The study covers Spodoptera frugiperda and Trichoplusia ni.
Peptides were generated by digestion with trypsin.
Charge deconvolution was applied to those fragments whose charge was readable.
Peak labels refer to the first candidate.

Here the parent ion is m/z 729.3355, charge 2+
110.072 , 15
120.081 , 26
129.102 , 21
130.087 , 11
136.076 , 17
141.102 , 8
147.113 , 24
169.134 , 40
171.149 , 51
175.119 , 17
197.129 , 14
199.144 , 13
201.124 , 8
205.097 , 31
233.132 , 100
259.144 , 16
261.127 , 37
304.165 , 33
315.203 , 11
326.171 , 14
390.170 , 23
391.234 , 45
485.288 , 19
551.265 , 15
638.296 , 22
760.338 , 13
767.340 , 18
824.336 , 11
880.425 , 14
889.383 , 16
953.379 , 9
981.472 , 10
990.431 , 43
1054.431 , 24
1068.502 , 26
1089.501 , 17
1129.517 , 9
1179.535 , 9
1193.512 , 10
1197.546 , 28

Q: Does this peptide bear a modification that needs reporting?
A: Yes. Modification entry: oxidation on M1 and carbamidomethylation on C9.

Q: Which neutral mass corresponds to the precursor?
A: By the relation M = (m/z − 1.00728) × 2, M is 1456.656 Da.

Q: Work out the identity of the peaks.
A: 147.11 is y1+ | 391.23 is y3+ | 551.27 is y4+ | 638.30 is y5+ | 767.34 is y6+ | 880.43 is y7+ | 981.47 is y8+ | 1068.50 is y9+ | 1197.55 is y10+ | 261.13 is b2+ | 390.17 is b3+ | 129.10 is y1-H2O+ | 130.09 is y1-NH3+ | 1179.54 is y10-H2O+ | 197.13 is b2-CH4SO+ | 326.17 is b3-CH4SO+ | 233.13 is a2+ | 120.08 is imm F

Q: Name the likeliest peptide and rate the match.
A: M[+15.9949]IESTIESC[+57.0215]PFK
Confidence in the match: firm

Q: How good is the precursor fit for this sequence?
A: We calculate m/z 729.3362, so the error is -0.9 ppm.